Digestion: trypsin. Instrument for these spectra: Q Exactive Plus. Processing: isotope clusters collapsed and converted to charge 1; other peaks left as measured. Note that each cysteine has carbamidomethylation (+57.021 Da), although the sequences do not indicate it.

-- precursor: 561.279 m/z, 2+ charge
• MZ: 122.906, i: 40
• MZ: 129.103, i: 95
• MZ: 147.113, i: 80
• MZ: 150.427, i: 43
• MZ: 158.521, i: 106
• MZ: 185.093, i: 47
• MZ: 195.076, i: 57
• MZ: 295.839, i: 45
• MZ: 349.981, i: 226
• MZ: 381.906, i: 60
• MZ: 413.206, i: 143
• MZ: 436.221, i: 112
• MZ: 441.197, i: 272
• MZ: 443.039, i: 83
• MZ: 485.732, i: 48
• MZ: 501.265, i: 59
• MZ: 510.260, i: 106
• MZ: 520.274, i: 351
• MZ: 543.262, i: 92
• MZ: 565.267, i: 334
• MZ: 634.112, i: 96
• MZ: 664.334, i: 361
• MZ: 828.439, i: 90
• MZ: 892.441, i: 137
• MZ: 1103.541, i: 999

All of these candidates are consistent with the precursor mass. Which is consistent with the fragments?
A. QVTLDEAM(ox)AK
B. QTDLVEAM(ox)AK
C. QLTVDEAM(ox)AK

Option B. In terms of matched b and y ions, the counts are 3 for A, 5 for B and 3 for C.

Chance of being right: 99%
Ion assignments:
mz,ion
147.113,y1
436.221,y4
565.267,y5
664.334,y6
892.441,y8
129.103,y1-H2O
501.265,y5-CH4SO
828.439,y8-CH4SO
441.197,b4-NH3